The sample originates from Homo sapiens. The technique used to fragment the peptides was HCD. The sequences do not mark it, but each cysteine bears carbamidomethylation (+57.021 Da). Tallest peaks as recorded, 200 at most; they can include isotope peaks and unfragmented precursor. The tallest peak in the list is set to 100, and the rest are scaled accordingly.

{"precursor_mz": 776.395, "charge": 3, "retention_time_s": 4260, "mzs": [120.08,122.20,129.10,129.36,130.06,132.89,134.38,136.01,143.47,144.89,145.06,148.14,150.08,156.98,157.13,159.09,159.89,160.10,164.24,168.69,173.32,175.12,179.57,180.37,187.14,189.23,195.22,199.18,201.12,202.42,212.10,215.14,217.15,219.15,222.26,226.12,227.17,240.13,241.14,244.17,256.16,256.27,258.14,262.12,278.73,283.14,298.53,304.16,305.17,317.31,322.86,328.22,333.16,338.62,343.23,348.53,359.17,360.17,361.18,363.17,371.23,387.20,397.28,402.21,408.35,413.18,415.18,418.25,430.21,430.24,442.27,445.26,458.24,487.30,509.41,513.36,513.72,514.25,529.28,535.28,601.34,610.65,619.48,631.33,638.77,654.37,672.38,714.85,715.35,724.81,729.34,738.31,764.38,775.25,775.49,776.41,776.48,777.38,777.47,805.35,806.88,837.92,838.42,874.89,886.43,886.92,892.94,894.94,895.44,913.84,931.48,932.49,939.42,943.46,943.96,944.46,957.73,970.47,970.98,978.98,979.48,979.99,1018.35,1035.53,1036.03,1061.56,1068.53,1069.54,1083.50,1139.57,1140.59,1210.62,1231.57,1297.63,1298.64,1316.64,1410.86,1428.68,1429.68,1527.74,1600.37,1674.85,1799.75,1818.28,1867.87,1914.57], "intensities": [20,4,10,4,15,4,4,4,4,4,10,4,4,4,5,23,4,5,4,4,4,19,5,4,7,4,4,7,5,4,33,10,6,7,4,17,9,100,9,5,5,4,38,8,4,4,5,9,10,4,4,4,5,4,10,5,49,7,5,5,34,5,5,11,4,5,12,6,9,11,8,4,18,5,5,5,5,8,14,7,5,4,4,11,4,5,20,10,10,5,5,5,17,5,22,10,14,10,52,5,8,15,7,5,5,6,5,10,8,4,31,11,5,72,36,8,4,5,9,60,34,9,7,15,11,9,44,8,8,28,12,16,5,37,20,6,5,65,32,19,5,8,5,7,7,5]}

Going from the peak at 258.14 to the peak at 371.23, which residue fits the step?
That is a gap of 113.09, so it matches leucine or isoleucine (L/I) (residue mass 113.08).

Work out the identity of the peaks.
y1 +R = 175.12; y4 +VNV = 487.30; y5 +N = 601.34; y6 +A = 672.38; y8 +CV = 931.48; y9 +H = 1068.53; y10 +A = 1139.57; y11 +A = 1210.62; y12 +S = 1297.63; y13 +M = 1428.68; y13^2 = 714.85; y14 +V = 1527.74; y14^2 = 764.38; y15^2 +F = 837.92; y16^2 +N = 894.94; y17^2 +P = 943.46; y18^2 +A = 978.98; y19^2 +I = 1035.53; b1 +[+43.0058]-T = 145.06; b2 +L = 258.14; b3 +I = 371.23; b4 +A = 442.27; b18^2 = 970.47; y16-NH3^2 = 886.43; b2-H2O = 240.13; a3 = 343.23; internal LI-CO = 199.18; internal PN = 212.10; internal LI = 227.17; internal NF = 262.12; internal APN = 283.14; internal PNF = 359.17; internal NFV = 361.18; internal APNF = 430.21; internal PNFV = 458.24; imm F = 120.08; b2-H2O+i = 241.14; internal PNF+i = 360.17; y13^2+i = 715.35; y15^2+i = 838.42; y16-NH3^2+i = 886.92; y16^2+i = 895.44; y8+i = 932.49; y17^2+i = 943.96; y17^2+2i = 944.46; b18^2+i = 970.98; y18^2+i = 979.48; y18^2+2i = 979.99; y19^2+i = 1036.03; y9+i = 1069.54; y12+i = 1298.64; y13+i = 1429.68

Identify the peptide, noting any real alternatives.
[+43.0058]-TLIAPNFVMSAAHCVANVNVR, 0.99

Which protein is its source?
Neutrophil elastase (ELANE, P08246), residues 58 to 78.

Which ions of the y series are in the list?
y1, y4, y5, y6, y8, y9, y10, y11, y12, y13, y14, y15, y16, y17, y18 and y19.

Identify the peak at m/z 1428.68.
For m/z 1428.68, the assignment is y13: the last 13 residues (MSAAHCVANVNVR), charge 1+.